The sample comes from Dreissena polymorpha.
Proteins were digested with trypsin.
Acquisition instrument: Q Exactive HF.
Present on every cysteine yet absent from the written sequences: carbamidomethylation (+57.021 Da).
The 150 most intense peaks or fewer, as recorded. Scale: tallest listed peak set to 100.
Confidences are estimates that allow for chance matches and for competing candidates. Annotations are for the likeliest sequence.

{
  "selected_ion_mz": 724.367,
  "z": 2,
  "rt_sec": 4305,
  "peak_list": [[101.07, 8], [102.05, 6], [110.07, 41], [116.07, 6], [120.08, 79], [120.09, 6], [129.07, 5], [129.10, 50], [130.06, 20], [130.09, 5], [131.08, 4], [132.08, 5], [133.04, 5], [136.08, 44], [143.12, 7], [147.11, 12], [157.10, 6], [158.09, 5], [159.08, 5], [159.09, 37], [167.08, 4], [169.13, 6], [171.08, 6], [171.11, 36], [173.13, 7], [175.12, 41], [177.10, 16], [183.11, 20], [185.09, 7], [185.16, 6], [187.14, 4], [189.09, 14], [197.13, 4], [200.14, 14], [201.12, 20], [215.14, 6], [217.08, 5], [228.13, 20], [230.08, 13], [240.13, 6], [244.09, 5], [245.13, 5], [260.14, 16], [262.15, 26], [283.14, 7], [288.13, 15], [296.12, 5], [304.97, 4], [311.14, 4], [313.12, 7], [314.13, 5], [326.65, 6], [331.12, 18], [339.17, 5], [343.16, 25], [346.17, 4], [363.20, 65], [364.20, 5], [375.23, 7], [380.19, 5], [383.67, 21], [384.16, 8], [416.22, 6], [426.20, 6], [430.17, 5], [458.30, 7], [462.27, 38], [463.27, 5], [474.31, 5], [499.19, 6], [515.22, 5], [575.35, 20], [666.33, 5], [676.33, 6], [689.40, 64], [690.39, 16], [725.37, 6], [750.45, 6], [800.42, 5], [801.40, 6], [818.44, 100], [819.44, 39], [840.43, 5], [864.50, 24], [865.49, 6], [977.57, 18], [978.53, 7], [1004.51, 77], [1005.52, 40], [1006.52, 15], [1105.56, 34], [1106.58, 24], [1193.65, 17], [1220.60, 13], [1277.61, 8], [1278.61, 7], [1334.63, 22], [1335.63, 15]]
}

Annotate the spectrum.
y7 (818.44) | y8 (1004.51) | y3 (363.20) | y6 (689.40) | y1 (175.12) | y8 isotope (1005.52) | y7 isotope (819.44) | y4 (462.27) | immonium W (159.09) | b2 (171.11) | y9 (1105.56) | y2 (262.15) | b4 (343.16) | y12 (1334.63) | VT internal (201.12) | y5 (575.35) | b3 (228.13) | VT-H2O internal (183.11) | GGDT internal (331.12) | TW-CO internal (260.14) | TW internal (288.13) | y12 isotope (1335.63) | y8 2nd isotope (1006.52) | a3 (200.14) | TS internal (189.09) | GGD internal (230.08) | y10 (1220.60) | y11 (1277.61) | VT-CO internal (173.13) | a2 (143.12) | y11 isotope (1278.61) | b5-H2O (426.20) | y7-NH3 (801.40) | immonium E (102.05) | TS-H2O internal (171.08) | y2-NH3 (245.13) | WEN internal (430.17) | y4 isotope (463.27) | y7-H2O (800.42) | DT internal (217.08) | y1-NH3 (158.09) | EN internal (244.09) | y3-NH3 (346.17)

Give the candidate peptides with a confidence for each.
LGGDTWENLVTSR [90%]

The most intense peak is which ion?
mz=818.44; ion=y7; description=the last 7 residues (ENLVTSR), charge 1+